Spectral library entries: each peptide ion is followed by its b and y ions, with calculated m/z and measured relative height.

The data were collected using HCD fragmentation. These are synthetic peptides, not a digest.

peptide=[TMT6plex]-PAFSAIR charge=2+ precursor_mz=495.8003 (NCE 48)
(175.119,100) y1
(288.203,8) y2
(359.240,6) y3
(398.260,51) b2
(446.272,7) y4
(545.328,45) b3
(593.341,6) y5
(632.361,53) b4
(664.378,8) y6
(703.398,12) b5

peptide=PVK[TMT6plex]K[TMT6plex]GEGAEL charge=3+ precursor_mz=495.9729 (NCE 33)
(132.102,31) y1
(197.128,17) b2
(261.145,4) y2
(277.697,28) b3++
(456.326,54) b4++
(484.836,15) b5++
(549.358,45) b6++
(554.386,12) b3
(577.869,43) b7++
(613.387,100) b8++
(645.395,21) y8++
(677.908,96) b9++
(694.929,11) y9++
(932.525,6) y7

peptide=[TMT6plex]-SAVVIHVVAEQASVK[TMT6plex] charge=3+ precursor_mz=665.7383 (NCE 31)
(376.276,24) y1
(418.763,100) b6++
(468.297,58) b7++
(475.344,10) y2
(487.308,4) b3
(517.832,29) b8++
(553.350,22) b9++
(562.376,25) y3
(586.376,14) b4
(617.871,19) b10++
(633.413,27) y4
(648.877,2) y10++
(681.901,16) b11++
(699.460,40) b5
(717.419,8) b12++
(760.935,2) b13++
(761.472,15) y5
(836.519,5) b6
(890.514,13) y6
(935.588,1) b7
(961.552,16) y7
(1060.620,12) y8
(1159.688,2) y9

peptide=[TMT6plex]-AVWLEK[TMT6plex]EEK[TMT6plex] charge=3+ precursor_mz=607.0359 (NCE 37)
(301.207,89) b1
(376.276,100) y1
(400.276,79) b2
(496.313,60) y4++
(505.318,36) y2
(560.834,36) y5++
(586.355,57) b3
(593.373,23) b6++
(617.376,33) y6++
(634.361,30) y3
(657.895,28) b7++
(699.439,23) b4
(710.416,82) y7++
(722.416,26) b8++
(759.950,58) y8++
(828.482,24) b5
(991.619,7) y4
(1120.661,11) y5

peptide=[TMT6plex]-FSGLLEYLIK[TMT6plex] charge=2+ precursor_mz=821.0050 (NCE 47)
(376.276,78) y1
(377.239,54) b1
(464.271,43) b2
(489.360,37) y2
(521.292,98) b3
(602.444,18) y3
(634.376,100) b4
(747.460,53) b5
(765.507,11) y4
(876.503,71) b6
(894.550,4) y5
(1007.634,2) y6
(1039.566,18) b7
(1152.650,4) b8

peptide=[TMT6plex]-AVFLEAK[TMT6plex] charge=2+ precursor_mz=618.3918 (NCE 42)
(301.207,100) b1
(376.276,31) y1
(400.276,62) b2
(447.313,36) y2
(547.344,37) b3
(576.355,18) y3
(660.428,15) b4
(689.440,12) y4
(789.471,15) b5
(836.508,13) y5
(860.508,3) b6
(935.576,6) y6

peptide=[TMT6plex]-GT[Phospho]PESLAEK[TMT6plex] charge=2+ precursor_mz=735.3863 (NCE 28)
(287.192,2) b1
(376.276,8) y1
(468.206,56) b2
(505.318,4) y2
(576.355,5) y3
(689.440,3) y4
(694.301,4) b4
(776.472,6) y5
(1002.567,100) y7
(1094.497,1) b8

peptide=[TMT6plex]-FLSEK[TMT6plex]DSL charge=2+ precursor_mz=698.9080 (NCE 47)
(132.102,3) y1
(377.239,100) b1
(490.323,41) b2
(577.355,31) b3
(589.845,10) b6++
(691.419,13) y4
(706.397,22) b4
(820.461,8) y5
(907.493,17) y6
(1020.577,9) y7

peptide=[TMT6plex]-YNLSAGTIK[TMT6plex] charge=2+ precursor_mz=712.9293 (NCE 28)
(376.276,100) y1
(393.234,66) b1
(489.360,26) y2
(507.276,50) b2
(590.407,10) y3
(620.361,48) b3
(647.429,52) y4
(707.393,42) b4
(718.466,36) y5
(778.430,28) b5
(805.498,66) y6
(835.451,12) b6
(918.582,21) y7
(936.499,20) b7
(1032.625,36) y8
(1049.583,22) b8

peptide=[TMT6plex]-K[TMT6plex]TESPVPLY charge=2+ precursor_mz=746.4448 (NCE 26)
(295.165,5) y2
(392.218,50) y3
(452.779,7) b4++
(501.305,3) b5++
(550.839,100) b6++
(587.428,3) b1
(588.339,2) y5
(599.366,11) b7++
(655.908,47) b8++
(675.371,1) y6
(688.476,1) b2
(817.518,5) b3
(904.550,10) b4
(1001.603,2) b5
(1100.672,72) b6

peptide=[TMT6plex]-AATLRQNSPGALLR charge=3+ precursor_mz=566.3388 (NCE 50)
(175.119,100) y1
(288.203,12) y2
(301.207,40) b1
(313.703,4) y6++
(371.742,8) b5++
(372.244,58) b2
(401.287,6) y3
(435.772,3) b6++
(472.324,5) y4
(473.292,81) b3
(492.793,9) b7++
(529.346,25) y5
(536.309,11) b8++
(584.835,2) b9++
(586.376,21) b4
(612.862,3) y11++
(613.346,32) b10++
(626.398,32) y6
(648.865,5) b11++
(713.430,12) y7
(742.477,7) b5
(827.473,11) y8
(955.532,8) y9
(1225.685,4) b10